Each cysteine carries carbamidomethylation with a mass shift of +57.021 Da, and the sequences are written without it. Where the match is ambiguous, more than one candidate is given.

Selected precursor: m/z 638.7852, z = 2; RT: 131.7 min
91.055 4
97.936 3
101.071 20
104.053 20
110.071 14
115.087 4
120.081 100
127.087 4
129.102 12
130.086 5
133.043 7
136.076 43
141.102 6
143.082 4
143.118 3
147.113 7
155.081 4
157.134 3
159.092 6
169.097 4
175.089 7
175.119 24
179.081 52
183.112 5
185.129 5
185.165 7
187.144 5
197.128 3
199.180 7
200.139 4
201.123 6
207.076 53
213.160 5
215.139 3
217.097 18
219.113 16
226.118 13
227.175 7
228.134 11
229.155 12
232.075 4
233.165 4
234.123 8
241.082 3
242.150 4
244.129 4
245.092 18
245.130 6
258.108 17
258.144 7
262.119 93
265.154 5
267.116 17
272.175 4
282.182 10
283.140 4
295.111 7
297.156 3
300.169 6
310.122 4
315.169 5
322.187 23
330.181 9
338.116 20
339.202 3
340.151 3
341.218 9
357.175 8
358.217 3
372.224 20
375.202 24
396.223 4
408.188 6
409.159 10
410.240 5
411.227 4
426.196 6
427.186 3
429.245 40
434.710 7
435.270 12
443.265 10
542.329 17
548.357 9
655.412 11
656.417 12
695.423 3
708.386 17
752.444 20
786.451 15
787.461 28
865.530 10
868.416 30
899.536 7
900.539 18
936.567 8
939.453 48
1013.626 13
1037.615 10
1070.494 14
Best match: [Carbamyl]-YMACCLLFR, 85%
Molecular formula: C55H85N15O14S3; Theoretical neutral mass: 1275.5563 Da; Error: -0.3 ppm; Explained intensity: 38%; Backbone bonds with an ion: 8 of 8; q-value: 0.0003; Precursor neutral mass: 1275.556 Da; Residues the ladder does not order: none
Labelled peaks: 120.081 [immonium F] | 207.076 [b1+] | 179.081 [a1+] | 939.453 [y7+] | 136.076 [immonium Y] | 868.416 [y6+] | 175.119 [y1+] | 322.187 [y2+] | 338.116 [b2+] | 104.053 [immonium M] | 708.386 [y5+] | 1070.494 [y8+] | 435.270 [y3+] | 548.357 [y4+] | 434.710 [y6++] | 133.043 [immonium C(cam)] | 426.196 [y6-NH3++] | 310.122 [a2+]

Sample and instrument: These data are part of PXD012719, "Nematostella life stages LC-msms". Derived from Nematostella vectensis. Digestion enzyme: trypsin. Data were collected with HCD fragmentation on Q Exactive.